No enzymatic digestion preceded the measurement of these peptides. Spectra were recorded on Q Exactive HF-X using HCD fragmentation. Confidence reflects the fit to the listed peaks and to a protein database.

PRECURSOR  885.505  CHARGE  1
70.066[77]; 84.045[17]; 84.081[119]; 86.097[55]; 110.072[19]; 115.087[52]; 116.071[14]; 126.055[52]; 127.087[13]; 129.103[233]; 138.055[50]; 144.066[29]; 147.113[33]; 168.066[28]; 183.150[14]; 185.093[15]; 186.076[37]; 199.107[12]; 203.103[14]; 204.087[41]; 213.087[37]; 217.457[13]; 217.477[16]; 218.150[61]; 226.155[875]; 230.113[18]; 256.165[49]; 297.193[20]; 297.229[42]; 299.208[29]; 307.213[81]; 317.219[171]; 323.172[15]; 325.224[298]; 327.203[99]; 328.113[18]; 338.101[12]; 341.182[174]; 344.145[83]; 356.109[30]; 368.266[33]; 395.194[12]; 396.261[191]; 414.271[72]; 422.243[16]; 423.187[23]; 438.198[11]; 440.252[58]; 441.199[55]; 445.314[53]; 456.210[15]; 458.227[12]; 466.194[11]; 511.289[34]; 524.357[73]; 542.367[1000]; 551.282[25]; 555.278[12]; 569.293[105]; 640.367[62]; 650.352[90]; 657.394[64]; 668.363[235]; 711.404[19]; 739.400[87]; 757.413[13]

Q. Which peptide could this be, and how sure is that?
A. LDDPKVAK 99%

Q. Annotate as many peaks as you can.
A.
70.066 imm(P)
84.081 imm(K-17)
86.097 imm(L/I)
129.103 y1-18
147.113 y1
185.093 internal DP-28
213.087 internal DP
218.150 y2
226.155 internal PK
299.208 y3-18
317.219 y3
325.224 internal PKV
328.113 internal DDP
341.182 internal DPK
344.145 b3
396.261 internal PKVA
423.187 b4-18
440.252 internal DPKV
441.199 b4
445.314 y4
456.210 internal DDPK
542.367 y5
551.282 b5-18
569.293 b5
640.367 y6-17
650.352 b6-18
657.394 y6
668.363 b6
711.404 a7
739.400 b7

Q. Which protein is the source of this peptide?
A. Uncharacterized protein (HERILL_LOCUS6160, A0A7R8UMF6), residues 19 to 26.

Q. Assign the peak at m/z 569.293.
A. What appears at m/z 569.293 is b5, namely the first 5 residues (LDDPK), charge 1+.

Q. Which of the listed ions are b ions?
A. b3, b4, b5, b6 and b7.

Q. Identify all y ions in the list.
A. y1, y2, y3, y4, y5 and y6.